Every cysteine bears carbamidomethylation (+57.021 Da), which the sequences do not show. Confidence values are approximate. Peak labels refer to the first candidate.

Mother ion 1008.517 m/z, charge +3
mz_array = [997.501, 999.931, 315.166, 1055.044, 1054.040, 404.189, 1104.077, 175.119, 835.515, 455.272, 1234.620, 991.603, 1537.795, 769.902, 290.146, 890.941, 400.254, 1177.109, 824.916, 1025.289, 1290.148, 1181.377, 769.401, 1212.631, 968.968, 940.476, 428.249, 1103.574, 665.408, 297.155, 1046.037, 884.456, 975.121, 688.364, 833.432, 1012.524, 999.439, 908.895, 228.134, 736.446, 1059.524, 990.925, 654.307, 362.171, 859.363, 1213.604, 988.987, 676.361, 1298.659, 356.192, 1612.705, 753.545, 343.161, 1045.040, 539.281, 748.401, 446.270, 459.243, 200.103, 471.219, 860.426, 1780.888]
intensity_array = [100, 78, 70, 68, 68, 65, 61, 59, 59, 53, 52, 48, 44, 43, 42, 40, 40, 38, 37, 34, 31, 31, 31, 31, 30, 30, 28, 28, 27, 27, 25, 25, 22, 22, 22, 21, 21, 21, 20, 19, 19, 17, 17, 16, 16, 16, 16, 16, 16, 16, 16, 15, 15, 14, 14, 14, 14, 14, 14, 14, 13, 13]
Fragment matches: 175.119 -> y1 +R | 446.270 -> y4 +SAL | 676.361 -> y6 +TE | 884.456 -> y8 +HA | 1012.524 -> y9 +Q | 1212.631 -> y11 +SL | 1537.795 -> y14 +PEV | 769.401 -> y14^2 | 833.432 -> y15^2 +Q | 1780.888 -> y16 +D | 890.941 -> y16^2 | 940.476 -> y17^2 +V | 997.501 -> y18^2 +N | 1054.040 -> y19^2 +L | 1103.574 -> y20^2 +V | 1177.109 -> y21^2 +F | 1234.620 -> y22^2 +D | 1298.659 -> y23^2 +Q | 315.166 -> b3 +ISN | 428.249 -> b4 +L | 824.916 -> y15-17^2 | 988.987 -> y18-17^2 | 1045.040 -> y19-18^2 | 1290.148 -> y23-17^2 | 297.155 -> b3-18 | 539.281 -> b5-17 | 654.307 -> b6-17 | 400.254 -> a4 | 228.134 -> internal-NL | 343.161 -> internal-VDQ | 356.192 -> internal-NLQ | 362.171 -> internal-DFV | 471.219 -> internal-NLQD | 769.902 -> y14^2+i | 1104.077 -> y20^2+i
Peptide candidates:
1. ISNLQDFVLNVDQPEVSLQHATESALR, probability 0.99
Mods: none; Explained intensity: 58%; Backbone bonds with an ion: 17 of 26; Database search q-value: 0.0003; Order not fixed by the main ion series: I1-N3, P14-V16, S17-L18, H20-A21, T22-E23, S24-L26

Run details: Sample details: material: biological traces on historical clothing; extract: SDS-PAGE single band, trypsin digest. Digestion was done with trypsin. Instrument of acquisition: Orbitrap Astral.